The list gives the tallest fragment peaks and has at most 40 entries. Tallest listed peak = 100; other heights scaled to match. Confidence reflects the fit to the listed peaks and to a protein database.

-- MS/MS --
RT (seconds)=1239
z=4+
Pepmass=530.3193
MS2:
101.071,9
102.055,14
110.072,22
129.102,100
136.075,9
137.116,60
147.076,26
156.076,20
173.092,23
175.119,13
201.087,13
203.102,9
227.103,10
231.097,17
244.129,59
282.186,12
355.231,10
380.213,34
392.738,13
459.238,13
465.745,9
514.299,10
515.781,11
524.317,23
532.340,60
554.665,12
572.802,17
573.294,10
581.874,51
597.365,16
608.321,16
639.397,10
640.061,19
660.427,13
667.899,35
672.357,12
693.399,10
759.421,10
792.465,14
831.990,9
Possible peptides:
* AEKKAAGKGDVPTKRPPVLR (0.90)
Elemental formula: C93H164N30O26
Calculated monoisotopic mass: 2117.2433 Da
Error: +2.3 ppm
Matched intensity: 33%
Species: Homo sapiens
Precursor neutral mass: 2117.248 Da
Order not fixed by the main ion series: A1-E2, A5-K8, G9-D10, P12-L19
Ion assignments:
m/z 532.34: y9(2+)
m/z 581.87: y10(2+)
m/z 667.90: y12(2+)
m/z 173.09: a2
m/z 640.06: y18(3+)
m/z 597.37: y17(3+)
m/z 102.06: imm. E
m/z 201.09: b2
m/z 392.74: b8(2+)
m/z 175.12: y1
m/z 554.67: y16(3+)
m/z 355.23: y9(3+)

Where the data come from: Source species: Homo sapiens. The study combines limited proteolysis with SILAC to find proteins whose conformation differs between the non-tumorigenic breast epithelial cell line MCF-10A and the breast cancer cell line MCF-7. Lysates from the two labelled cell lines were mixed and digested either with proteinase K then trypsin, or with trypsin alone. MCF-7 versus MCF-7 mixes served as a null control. Conditions of this sample: material: cell lysate; method: SILAC, Q Exactive; silac pair: MCF-10A vs MCF-7. The peptides come from proteins digested with trypsin. These are HCD spectra.